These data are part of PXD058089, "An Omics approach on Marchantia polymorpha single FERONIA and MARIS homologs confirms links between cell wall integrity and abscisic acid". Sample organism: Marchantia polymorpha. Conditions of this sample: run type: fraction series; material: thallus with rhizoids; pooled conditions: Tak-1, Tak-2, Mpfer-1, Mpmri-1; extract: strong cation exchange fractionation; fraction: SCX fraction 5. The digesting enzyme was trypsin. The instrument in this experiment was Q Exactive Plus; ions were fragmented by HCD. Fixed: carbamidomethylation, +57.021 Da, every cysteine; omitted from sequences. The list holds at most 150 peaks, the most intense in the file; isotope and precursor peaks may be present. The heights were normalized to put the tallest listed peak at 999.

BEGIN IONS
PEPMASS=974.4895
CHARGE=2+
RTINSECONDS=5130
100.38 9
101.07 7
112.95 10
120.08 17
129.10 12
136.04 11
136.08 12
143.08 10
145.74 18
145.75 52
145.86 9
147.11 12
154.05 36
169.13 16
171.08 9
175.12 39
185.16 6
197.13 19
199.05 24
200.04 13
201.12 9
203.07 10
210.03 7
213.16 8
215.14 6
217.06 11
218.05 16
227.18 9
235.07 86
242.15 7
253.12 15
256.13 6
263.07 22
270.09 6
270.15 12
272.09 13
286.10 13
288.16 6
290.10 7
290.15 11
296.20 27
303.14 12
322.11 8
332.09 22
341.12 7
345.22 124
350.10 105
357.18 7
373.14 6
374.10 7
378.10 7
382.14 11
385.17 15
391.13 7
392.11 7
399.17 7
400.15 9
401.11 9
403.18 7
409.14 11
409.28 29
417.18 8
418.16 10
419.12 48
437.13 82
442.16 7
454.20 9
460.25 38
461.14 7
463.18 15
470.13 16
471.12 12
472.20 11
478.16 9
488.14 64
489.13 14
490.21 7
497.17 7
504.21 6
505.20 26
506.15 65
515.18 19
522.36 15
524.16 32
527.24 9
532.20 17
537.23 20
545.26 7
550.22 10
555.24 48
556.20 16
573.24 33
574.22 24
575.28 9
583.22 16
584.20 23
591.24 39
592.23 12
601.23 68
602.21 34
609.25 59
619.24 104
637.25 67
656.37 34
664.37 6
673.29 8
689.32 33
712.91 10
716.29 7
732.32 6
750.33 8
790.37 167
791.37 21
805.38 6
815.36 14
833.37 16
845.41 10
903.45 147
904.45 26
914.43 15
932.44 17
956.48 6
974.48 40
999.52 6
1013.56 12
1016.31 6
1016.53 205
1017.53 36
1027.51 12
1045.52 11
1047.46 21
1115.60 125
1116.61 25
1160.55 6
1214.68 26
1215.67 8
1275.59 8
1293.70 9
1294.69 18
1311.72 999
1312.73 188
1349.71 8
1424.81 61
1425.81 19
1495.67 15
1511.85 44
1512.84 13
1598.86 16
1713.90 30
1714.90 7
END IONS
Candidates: {"SM[+15.9949]DSSLPVVLITNDDGIR": 0.99}
Modifications: oxidation on M2
Precursor mass error: +1.3 ppm
Taxon: Marchantia polymorpha
Neutral mass: 1946.964 Da
Order not shown by the fragments: S1-M2, G16-I17
Peak assignments:
169.13	int. PV-CO
171.08	b2-CH4SO
175.12	y1
185.16	int. VL-CO
197.13	int. PV
201.12	int. SL
203.07	int. DS
213.16	int. VL
215.14	int. IT
217.06	b2-H2O
227.18	int. LI
235.07	b2
263.07	int. M[+15.9949]D
270.15	int. SSL-H2O
272.09	int. DSS-H2O
286.10	b3-CH4SO
288.16	int. SSL
290.10	int. DSS
296.20	int. PVV
322.11	a3
332.09	b3-H2O
345.22	y3
350.10	b3
373.14	b4-CH4SO
403.18	int. DSSL
409.14	a4
409.28	int. LPVV
419.12	b4-H2O
437.13	b4
460.25	y4
506.15	b5-H2O
522.36	int. PVVLI
524.16	b5
575.28	y5
609.25	a6
619.24	b6-H2O
637.25	b6
656.37	y12^2+
689.32	y6
712.91	y13^2+
716.29	b7-H2O
790.37	y7
791.37	y7 M+1
805.38	a8
815.36	b8-H2O
833.37	b8
903.45	y8
904.45	y8 M+1
914.43	b9-H2O
932.44	b9
974.48	parent^2+
1016.53	y9
1017.53	a10
1027.51	b10-H2O
1045.52	b10
1115.60	y10
1116.61	y10 M+1
1214.68	y11
1294.69	y12-NH3
1311.72	y12
1312.73	y12 M+1
1424.81	y13
1425.81	y13 M+1
1511.85	y14
1512.84	y14 M+1
1598.86	y15
1713.90	y16
1714.90	y16 M+1